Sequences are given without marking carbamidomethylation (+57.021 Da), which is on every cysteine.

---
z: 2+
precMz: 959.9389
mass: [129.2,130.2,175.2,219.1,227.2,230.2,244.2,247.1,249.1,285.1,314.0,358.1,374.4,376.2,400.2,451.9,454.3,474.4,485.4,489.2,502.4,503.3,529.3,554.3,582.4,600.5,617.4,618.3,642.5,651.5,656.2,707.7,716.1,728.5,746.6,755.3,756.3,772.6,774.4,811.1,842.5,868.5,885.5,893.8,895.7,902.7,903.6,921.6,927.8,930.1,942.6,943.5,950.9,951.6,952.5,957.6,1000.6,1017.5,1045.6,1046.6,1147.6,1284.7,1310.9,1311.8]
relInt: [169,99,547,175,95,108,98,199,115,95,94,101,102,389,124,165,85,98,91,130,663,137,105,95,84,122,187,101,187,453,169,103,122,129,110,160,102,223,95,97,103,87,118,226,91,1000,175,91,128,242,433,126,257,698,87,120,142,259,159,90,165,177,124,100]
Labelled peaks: [(175.2, "y1"), (374.4, "y3"), (502.4, "y4"), (617.4, "y5"), (651.5, "y10^2"), (716.1, "y11^2"), (772.6, "y12^2"), (247.1, "b2"), (376.2, "b3"), (489.2, "b4"), (618.3, "b5"), (755.3, "b6"), (485.4, "y4-17"), (885.5, "y7-17"), (1147.6, "y9-17"), (358.1, "b3-18"), (219.1, "a2"), (451.9, "y7^2 or b7^2"), (902.7, "y14^2 or y7"), (1017.5, "b8 or y8"), (950.9, "precursor-18^2"), (503.3, "y4 iso1"), (756.3, "b6 iso1")]
Match: DMELEHFDERDKAQR - high
Chemical formula: C79H123N25O29S | Monoisotopic mass: 1917.8639 Da | Precursor error: -0.4 ppm | Bonds covered: 9 of 14 | Observed mass: 1917.863 Da | Residues the ladder does not order: D1-M2, F7-R10, A13-Q14

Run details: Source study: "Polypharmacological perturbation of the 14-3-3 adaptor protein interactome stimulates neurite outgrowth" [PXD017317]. Organism of origin: Rattus norvegicus. Peptides were produced with trypsin as the protease. Tandem mass spectra were obtained on Orbitrap Fusion. Low-resolution MS/MS; allow 0.5 m/z on fragment masses.